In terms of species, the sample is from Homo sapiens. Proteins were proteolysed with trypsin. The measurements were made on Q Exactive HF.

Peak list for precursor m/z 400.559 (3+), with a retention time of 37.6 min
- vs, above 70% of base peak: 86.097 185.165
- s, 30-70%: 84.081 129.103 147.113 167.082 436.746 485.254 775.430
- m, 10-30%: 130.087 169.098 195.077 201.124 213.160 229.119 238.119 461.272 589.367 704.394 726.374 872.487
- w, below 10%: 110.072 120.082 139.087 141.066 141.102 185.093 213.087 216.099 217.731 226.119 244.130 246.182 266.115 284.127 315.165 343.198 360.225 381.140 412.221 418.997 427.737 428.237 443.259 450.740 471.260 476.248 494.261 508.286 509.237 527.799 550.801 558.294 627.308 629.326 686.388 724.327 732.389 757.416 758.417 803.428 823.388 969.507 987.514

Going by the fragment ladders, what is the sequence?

Precursor (3+) at m/z 400.559: neutral mass 1198.655 Da.

From a start of water plus a proton (19.018), the y ions read from the C-terminal end:
y1 147.113: +128.095 = K
y2 246.182: +99.069 = V
y3 360.225: +114.043 = N
y4 461.272: +101.047 = T
y5 589.367: +128.095 = K
y6 704.394: +115.027 = D
y7 775.430: +71.036 = A
y8 872.487: +97.057 = P
y9 987.514: +115.027 = possibly D
From the final y ion to the full peptide (MH+): 212.15 = perhaps L/I + V (order unknown)

These singly charged ions give only part of the sequence: {212.15}{115.027}PADKTNVK.

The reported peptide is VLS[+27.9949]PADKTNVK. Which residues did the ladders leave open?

212.15 = VL (calculated 212.152)
115.027 = S[+27.9949] (calculated 115.027)
Total: 1198.656 Da calculated, 1198.655 Da from the precursor.

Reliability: 0.90
Peak assignments: 86.097: imm. L/I, 185.165: a2, 436.746: y8^2, 147.113: y1, 129.103: y1-H2O, 485.254: y9-H2O^2, 84.081: imm. K-NH3, 775.430: y7, 704.394: y6, 872.487: y8, 130.087: y1-NH3, 195.077: int(S[+27.9949]P-H2O), 213.160: b2, 229.119: int(LS[+27.9949]), 461.272: y4, 201.124: int(LS[+27.9949]-CO), 589.367: y5, 169.098: int(PA), 141.102: int(PA-CO), 266.115: int(S[+27.9949]PA-H2O), 284.127: int(S[+27.9949]PA), 246.182: y2, 550.801: y10^2, 360.225: y3, 185.093: int(S[+27.9949]P-CO), 443.259: y4-H2O, 412.221: int(PADK), 987.514: y9, 244.130: int(DK), 343.198: y3-NH3, 216.099: int(TN), 969.507: y9-H2O, 757.416: y7-H2O, 627.308: int(PADKTN), 213.087: int(S[+27.9949]P), 315.165: int(ADK), 428.237: y8-NH3^2, 686.388: y6-H2O, 494.261: y9^2, 427.737: y8-H2O^2